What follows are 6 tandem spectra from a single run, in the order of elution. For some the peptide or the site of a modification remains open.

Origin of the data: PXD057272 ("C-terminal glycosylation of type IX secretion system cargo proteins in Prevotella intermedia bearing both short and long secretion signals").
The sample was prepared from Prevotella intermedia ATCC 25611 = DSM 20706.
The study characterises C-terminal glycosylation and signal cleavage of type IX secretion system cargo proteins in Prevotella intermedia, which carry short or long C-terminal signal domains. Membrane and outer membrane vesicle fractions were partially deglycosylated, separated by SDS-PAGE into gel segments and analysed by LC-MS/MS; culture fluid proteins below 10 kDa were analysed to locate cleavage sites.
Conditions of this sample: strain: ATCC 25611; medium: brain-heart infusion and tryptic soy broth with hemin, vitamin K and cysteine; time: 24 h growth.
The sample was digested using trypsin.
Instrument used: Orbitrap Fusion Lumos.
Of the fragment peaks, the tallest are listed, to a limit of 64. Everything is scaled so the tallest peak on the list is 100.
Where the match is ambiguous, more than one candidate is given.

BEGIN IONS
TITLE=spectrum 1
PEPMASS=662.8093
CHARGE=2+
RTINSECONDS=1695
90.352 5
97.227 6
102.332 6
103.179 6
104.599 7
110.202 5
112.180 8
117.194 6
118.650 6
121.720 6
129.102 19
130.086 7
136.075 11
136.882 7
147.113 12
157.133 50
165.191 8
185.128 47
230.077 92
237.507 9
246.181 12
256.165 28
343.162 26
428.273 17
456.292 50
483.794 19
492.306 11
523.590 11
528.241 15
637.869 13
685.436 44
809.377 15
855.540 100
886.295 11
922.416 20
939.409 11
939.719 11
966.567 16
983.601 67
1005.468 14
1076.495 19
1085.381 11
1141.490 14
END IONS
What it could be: {"ALAM[Oxidation]EETEGMVK": "80%", "ALAMEETEGM[Oxidation]VK": "5%"}
Neutral mass: 1323.604 Da
Marked peaks for the first candidate:
y1-H2O+ 129.102
y1-NH3+ 130.086
y1+ 147.113
a2+ 157.133
b2+ 185.128
y2+ 246.181
b3+ 256.165
y8+ 922.416
y10-CH4SO+ 1076.495

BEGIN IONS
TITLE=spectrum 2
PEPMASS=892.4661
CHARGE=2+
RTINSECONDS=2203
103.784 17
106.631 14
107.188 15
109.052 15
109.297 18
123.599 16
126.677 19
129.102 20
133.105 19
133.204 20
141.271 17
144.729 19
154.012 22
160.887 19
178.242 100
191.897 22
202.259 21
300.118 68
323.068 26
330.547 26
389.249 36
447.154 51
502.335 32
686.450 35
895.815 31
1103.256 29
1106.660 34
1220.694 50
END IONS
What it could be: {"DTTM[Oxidation]VNGVTYALLNKK": "90%"}
Matched intensity: 40% | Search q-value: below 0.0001 | Neutral mass: 1782.918 Da
Marked peaks:
y1-H2O+ 129.102
b3-H2O+ 300.118
y3+ 389.249
b4-H2O+ 447.154
y4+ 502.335
y6+ 686.450
y10+ 1106.660
y11+ 1220.694

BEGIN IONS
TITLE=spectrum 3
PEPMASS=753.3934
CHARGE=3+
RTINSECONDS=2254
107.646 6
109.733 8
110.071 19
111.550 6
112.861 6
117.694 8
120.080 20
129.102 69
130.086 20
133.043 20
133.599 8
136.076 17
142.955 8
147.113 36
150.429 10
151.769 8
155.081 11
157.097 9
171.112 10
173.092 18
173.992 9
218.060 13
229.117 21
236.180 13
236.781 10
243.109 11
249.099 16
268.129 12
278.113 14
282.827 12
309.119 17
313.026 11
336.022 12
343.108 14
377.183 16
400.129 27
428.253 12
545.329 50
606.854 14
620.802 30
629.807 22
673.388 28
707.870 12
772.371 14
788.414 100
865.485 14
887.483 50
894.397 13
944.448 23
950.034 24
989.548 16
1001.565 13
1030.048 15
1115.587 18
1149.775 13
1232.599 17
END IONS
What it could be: {"EAC[Carbamidomethyl]GLGLKDAKDLVDGAPSTIK": "90%"}
Matched intensity: 56% | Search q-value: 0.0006 | Source protein: Large ribosomal subunit protein bL12 (rplL, A0A0S3UJD0) | Neutral mass: 2257.158 Da
Marked peaks:
y1-H2O+ 129.102
y1-NH3+ 130.086
immonium C(cam) 133.043
y1+ 147.113
int. GL 171.112
a2+ 173.092
int. C[Carbamidomethyl]G 218.060
int. DL 229.117
b3-H2O+ 343.108
b4-H2O+ 400.129
int. LKDA 428.253
y5+ 545.329
b12-H2O++ 620.802
b12++ 629.807
y7+ 673.388
y8+ 788.414
y9+ 887.483
b9+ 944.448
y11+ 1115.587

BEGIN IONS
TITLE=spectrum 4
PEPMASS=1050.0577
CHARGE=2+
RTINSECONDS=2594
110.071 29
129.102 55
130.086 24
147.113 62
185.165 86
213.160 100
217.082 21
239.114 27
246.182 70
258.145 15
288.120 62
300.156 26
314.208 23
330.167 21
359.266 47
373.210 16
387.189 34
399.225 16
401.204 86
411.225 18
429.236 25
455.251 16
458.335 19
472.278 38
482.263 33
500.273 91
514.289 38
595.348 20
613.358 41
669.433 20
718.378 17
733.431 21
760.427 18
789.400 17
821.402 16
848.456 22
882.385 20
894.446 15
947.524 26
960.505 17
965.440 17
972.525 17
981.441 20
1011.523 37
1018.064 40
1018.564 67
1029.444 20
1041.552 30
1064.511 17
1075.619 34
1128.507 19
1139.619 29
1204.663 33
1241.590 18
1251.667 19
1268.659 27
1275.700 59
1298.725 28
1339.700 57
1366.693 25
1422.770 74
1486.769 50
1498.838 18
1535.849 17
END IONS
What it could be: {"VLTDALFAEKYDQM[Oxidation]VIVK": "99%"}
Matched intensity: 80% | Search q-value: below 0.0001 | Source protein: GTP cyclohydrolase 1 (folE, A0A0T7ANB3) | Neutral mass: 2098.101 Da
Marked peaks:
y1-H2O+ 129.102
y1-NH3+ 130.086
y1+ 147.113
a2+ 185.165
b2+ 213.160
int. TD 217.082
y2+ 246.182
int. EK 258.145
int. TDA 288.120
int. DAL 300.156
b3+ 314.208
int. LTD 330.167
y3+ 359.266
int. LTDA 401.204
b4-H2O+ 411.225
b4+ 429.236
y4+ 458.335
a5+ 472.278
b5-H2O+ 482.263
b5+ 500.273
b6-H2O+ 595.348
b6+ 613.358
y6-CH4SO+ 669.433
y6+ 733.431
b7+ 760.427
b14++ 821.402
y7+ 848.456
y8-CH4SO+ 947.524
b9+ 960.505
y8+ 1011.523
precursor-CH4SO++ 1018.064
precursor-CH4SO++ M+1 1018.564
precursor-NH3++ 1041.552
y9-CH4SO+ 1075.619
y9+ 1139.619
y10-CH4SO+ 1204.663
b11+ 1251.667
y10+ 1268.659
y11-CH4SO+ 1275.700
y11+ 1339.700
b12+ 1366.693
y12-CH4SO+ 1422.770
y12+ 1486.769
y13-CH4SO+ 1535.849

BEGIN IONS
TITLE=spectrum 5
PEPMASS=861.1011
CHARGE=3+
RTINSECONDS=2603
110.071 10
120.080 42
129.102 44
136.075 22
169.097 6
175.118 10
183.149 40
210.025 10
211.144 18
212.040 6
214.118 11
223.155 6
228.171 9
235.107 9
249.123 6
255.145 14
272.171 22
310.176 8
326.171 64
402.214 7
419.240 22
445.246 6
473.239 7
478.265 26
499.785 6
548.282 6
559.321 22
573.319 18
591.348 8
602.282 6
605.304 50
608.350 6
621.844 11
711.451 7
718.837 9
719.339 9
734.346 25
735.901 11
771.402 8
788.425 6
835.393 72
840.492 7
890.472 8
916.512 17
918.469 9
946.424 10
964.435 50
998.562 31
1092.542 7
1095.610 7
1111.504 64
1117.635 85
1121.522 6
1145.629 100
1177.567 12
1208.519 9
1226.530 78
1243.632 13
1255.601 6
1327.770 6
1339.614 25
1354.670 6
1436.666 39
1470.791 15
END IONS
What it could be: {"VKIVRDETGFPLDFETEGEFPR": "99%"}
Matched intensity: 74% | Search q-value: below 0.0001 | Neutral mass: 2580.281 Da
Marked peaks:
immonium F 120.080
y1+ 175.118
b2-NH3+ 211.144
b2+ 228.171
y2-NH3+ 255.145
y2+ 272.171
int. PLD 326.171
y3-NH3+ 402.214
y3+ 419.240
int. FPLD 473.239
b9++ 499.785
y4+ 548.282
b10++ 573.319
int. PLDFE 602.282
y5+ 605.304
b11++ 621.844
b6+ 711.451
y12++ 718.837
y12++ M+1 719.339
y6+ 734.346
b13++ 735.901
y7+ 835.393
b7+ 840.492
y8-H2O+ 946.424
y8+ 964.435
b9+ 998.562
y9+ 1111.504
a10+ 1117.635
b10+ 1145.629
y20++ 1177.567
y10-H2O+ 1208.519
y10+ 1226.530
y11+ 1339.614
y12+ 1436.666
b13+ 1470.791

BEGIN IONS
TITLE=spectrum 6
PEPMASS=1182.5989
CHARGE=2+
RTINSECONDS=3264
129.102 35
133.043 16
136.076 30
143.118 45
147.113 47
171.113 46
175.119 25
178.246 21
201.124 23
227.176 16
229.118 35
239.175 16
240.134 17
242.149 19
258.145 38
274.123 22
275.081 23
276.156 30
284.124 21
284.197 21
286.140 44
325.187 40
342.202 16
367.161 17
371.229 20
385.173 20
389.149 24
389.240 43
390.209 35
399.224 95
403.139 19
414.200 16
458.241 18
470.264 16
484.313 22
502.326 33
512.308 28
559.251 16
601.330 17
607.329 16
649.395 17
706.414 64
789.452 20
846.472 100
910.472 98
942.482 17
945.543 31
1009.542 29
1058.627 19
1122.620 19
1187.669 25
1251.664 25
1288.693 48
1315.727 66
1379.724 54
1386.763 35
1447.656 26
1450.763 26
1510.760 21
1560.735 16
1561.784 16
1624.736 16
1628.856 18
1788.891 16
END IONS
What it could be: {"GIIDLC[Carbamidomethyl]NQAGAELVGM[Oxidation]GFIIEK": "99%"}
Matched intensity: 72% | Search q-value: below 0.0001 | Source protein: Xanthine phosphoribosyltransferase (xpt, A0AAJ3RSP1) | Neutral mass: 2363.183 Da
Marked peaks:
y1-H2O+ 129.102
immonium C(cam) 133.043
a2+ 143.118
y1+ 147.113
b2+ 171.113
int. ID-CO 201.124
int. II 227.176
int. ID 229.118
y2-H2O+ 258.145
int. LC[Carbamidomethyl] 274.123
int. C[Carbamidomethyl]N 275.081
y2+ 276.156
b3+ 284.197
int. IID 342.202
y3-H2O+ 371.229
int. DLC[Carbamidomethyl] 389.149
y3+ 389.240
b4+ 399.224
int. C[Carbamidomethyl]NQ 403.139
y4-H2O+ 484.313
y4+ 502.326
b5+ 512.308
y5+ 649.395
y6+ 706.414
y7-CH4SO+ 789.452
y8-CH4SO+ 846.472
y8+ 910.472
y9-CH4SO+ 945.543
y9+ 1009.542
y10-CH4SO+ 1058.627
y10+ 1122.620
y11-CH4SO+ 1187.669
y11+ 1251.664
y13-CH4SO+ 1315.727
y13+ 1379.724
y14-CH4SO+ 1386.763
y14+ 1450.763
y15-NH3+ 1561.784
y16-CH4SO+ 1628.856
y17-CH4SO+ 1788.891